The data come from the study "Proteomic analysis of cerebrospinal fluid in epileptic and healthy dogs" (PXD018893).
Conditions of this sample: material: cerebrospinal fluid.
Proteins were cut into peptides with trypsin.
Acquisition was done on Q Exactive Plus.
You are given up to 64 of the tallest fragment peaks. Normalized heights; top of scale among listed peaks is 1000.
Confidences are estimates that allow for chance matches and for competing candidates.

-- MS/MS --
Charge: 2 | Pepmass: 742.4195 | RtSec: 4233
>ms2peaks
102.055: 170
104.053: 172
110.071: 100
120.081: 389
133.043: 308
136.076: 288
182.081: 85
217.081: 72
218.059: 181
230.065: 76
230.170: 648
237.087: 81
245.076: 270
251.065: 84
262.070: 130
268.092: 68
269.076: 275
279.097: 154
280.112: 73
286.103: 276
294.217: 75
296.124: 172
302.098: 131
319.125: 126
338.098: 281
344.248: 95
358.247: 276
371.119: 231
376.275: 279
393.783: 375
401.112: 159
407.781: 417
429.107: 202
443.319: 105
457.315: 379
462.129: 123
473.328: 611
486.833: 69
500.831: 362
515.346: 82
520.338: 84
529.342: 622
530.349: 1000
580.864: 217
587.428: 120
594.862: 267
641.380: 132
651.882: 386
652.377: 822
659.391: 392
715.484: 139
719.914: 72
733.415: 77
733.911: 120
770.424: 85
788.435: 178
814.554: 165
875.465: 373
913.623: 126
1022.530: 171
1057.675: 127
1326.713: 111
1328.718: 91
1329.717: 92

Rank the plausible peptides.
1. [+229.1629]-K[+229.1629]QVVSGMNY, confident

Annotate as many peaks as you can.
| m/z | ion |
|---|---|
| 104.053 | Imm-M |
| 136.076 | Imm-Y |
| 182.081 | y1+ |
| 230.170 | intact tag |
| 279.097 | y2-NH3+ |
| 296.124 | y2+ |
| 457.315 | b4++ |
| 500.831 | b5++ |
| 520.338 | b6-H2O++ |
| 529.342 | b6++ |
| 587.428 | b1+ |
| 594.862 | b7++ |
| 651.882 | b8++ |
| 715.484 | b2+ |
| 733.415 | p-H2O++ |
| 733.911 | p-NH3++ |
| 814.554 | b3+ |
| 913.623 | b4+ |
| 1057.675 | b6+ |